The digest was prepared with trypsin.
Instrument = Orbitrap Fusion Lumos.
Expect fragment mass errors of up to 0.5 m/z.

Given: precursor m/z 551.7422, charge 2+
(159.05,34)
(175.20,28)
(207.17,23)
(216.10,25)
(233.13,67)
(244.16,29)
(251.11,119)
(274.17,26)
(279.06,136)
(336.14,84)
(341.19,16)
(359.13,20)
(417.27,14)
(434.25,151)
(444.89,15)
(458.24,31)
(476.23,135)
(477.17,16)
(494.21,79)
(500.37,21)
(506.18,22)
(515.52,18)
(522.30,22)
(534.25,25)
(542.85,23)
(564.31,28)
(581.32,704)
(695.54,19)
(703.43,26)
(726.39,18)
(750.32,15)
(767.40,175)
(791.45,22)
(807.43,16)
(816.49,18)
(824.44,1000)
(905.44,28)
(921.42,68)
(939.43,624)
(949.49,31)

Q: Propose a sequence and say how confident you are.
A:
1) YDGWFC(cam)VR (prob. 99%)

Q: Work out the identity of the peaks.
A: {"159.05": "imm W", "175.20": "y1", "251.11": "a2", "274.17": "y2", "279.06": "b2", "336.14": "b3", "434.25": "y3", "494.21": "a4", "522.30": "b4", "542.85": "precursor-H2O 2+", "564.31": "y4-NH3", "581.32": "y4", "767.40": "y5", "824.44": "y6", "921.42": "y7-H2O", "939.43": "y7"}